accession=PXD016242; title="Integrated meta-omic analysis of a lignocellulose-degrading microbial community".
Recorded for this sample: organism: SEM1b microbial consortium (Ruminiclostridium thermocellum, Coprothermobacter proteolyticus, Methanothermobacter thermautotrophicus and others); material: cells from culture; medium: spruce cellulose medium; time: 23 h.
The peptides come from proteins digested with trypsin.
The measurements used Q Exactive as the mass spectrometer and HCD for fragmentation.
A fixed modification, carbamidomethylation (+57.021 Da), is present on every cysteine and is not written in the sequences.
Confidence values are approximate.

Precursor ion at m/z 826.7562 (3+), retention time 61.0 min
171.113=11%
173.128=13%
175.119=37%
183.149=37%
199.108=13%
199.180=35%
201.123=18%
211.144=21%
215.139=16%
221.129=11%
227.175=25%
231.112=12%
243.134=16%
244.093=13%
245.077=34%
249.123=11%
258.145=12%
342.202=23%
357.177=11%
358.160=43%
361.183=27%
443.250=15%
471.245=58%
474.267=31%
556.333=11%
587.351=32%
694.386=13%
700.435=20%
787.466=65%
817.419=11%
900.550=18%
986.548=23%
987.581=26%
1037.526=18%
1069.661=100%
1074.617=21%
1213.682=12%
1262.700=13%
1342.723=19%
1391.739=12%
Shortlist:
1. FTVGAYTM(ox)SLESTSSISLLLADR (prob. 0.99)
Formula: C108H176N26O38S; Calculated monoisotopic mass: 2477.2360 Da; Precursor mass error: +4.4 ppm; Matched intensity: 38%; Protein match: Zinc protease, putative (COPRO5265_0537, B5Y7Z9); Residues: 336-358; Species: Coprothermobacter proteolyticus; Precursor neutral mass: 2477.247 Da
Annotated peaks:
787.466,y7
175.119,y1
587.351,y5
474.267,y4
361.183,y3
987.581,y9
1074.617,y10
700.435,y6
900.550,y8
1037.526,y19²⁺
1262.700,y12
1391.739,y13
231.112,b2-H2O
258.145,int TVG
221.129,a2
249.123,b2